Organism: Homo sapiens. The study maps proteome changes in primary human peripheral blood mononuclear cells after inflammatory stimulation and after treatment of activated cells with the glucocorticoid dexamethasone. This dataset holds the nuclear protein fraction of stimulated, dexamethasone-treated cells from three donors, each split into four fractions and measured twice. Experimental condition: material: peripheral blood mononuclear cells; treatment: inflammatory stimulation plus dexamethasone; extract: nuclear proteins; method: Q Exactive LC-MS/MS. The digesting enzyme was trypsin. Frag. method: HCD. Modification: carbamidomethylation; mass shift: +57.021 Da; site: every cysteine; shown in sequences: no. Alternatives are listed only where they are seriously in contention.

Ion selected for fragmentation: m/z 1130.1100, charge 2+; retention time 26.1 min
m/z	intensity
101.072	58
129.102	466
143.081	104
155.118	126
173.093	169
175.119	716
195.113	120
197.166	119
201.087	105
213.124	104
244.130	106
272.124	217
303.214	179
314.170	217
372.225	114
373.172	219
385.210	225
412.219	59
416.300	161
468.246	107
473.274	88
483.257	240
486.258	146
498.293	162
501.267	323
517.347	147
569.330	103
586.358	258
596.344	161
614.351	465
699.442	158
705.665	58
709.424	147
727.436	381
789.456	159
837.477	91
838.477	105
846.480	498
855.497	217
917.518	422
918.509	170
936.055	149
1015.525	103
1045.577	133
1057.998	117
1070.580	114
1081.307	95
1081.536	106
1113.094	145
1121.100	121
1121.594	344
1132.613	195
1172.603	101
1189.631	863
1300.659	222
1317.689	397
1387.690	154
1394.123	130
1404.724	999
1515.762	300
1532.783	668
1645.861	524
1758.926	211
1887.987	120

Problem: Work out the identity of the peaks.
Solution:
y1 +R 175.12
y2 +K 303.21
y3 +L 416.30
y4 +T 517.35
y7 +GSQ 789.46
y8 +G 846.48
y9 +A 917.52
y10 +Q 1045.58
y11 +S 1132.61
y12 +G 1189.63
y13 +Q 1317.69
y14 +S 1404.72
y15 +Q 1532.78
y16 +L 1645.86
y18 +EL 1887.99
y20(2+) +AA 1015.53
b4 372.23
b5 +E 501.27
b6 +L 614.35
b7 +L 727.44
b8 +Q 855.50
b10 +SQ 1070.58
y12-NH3 1172.60
y13-NH3 1300.66
y14-NH3 1387.69
y15-NH3 1515.76
b2-NH3 213.12
b5-H2O 483.26
b6-H2O 596.34
b7-H2O 709.42
b8-H2O 837.48
b8-NH3 838.48
a5 473.27
a6 586.36
a7 699.44
parent-H2O(2+) 1121.10
parent-NH3(2+) 1121.59
internal AA 143.08
internal TA 173.09
internal AE 201.09
internal TAA 244.13
internal AAE 272.12
internal AEL 314.17
internal TAAE 373.17
internal AAEL 385.21
immonium Q 101.07

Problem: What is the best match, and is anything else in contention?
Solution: KTAAELLQSQGSQAGGSQTLKR
Certainty: confident

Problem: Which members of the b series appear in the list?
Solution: b4, b5, b6, b7, b8 and b10.

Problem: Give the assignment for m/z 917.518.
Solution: Identity of m/z 917.518: y9 - the last 9 residues (AGGSQTLKR), charge 1+.